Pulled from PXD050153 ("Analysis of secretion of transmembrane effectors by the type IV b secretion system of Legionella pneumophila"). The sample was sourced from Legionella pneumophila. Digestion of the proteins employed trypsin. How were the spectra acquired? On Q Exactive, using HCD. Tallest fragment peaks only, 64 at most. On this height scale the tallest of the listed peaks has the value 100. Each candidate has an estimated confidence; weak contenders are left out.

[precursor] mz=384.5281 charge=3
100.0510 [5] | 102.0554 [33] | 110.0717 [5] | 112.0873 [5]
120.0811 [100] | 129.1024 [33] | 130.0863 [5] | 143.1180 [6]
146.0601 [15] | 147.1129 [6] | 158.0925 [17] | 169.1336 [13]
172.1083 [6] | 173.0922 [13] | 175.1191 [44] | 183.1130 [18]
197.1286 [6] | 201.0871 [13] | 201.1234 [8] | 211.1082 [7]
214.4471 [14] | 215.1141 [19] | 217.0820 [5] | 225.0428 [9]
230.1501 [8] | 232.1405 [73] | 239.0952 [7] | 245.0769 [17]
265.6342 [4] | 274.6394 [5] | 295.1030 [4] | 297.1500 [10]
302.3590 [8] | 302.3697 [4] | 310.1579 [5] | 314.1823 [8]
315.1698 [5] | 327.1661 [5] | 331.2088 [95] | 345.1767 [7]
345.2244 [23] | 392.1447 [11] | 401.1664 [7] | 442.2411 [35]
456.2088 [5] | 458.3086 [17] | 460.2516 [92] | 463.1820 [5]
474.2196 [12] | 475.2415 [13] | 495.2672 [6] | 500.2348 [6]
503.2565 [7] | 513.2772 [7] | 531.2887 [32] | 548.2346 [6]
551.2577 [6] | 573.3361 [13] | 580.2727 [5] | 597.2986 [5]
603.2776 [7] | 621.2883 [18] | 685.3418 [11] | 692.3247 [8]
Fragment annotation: 175.1191 = y(1) +R | 232.1405 = y(2) +G | 331.2088 = y(3) +V | 460.2516 = y(4) +E | 531.2887 = y(5) +A | 230.1501 = b(2) +TK | 345.1767 = b(3) +D | 173.0922 = b(3)^2 | 474.2196 = b(4) +E | 621.2883 = b(5) +F | 692.3247 = b(6) +A | 158.0925 = y(1)-17 | 215.1141 = y(2)-17 | 314.1823 = y(3)-17 | 442.2411 = y(4)-18 | 513.2772 = y(5)-18 | 327.1661 = b(3)-18 | 456.2088 = b(4)-18 | 603.2776 = b(5)-18 | 201.0871 = int(AE) | 217.0820 = int(DE-28) | 245.0769 = int(DE) | 392.1447 = int(DEF) | 463.1820 = int(DEFA) | 102.0554 = immonium E | 112.0873 = immonium R-17 | 120.0811 = immonium F
Suggested sequence: TKDEFAEVGR (prob. 99%)
Share of listed intensity explained: 67% | Measured neutral mass: 1150.562 Da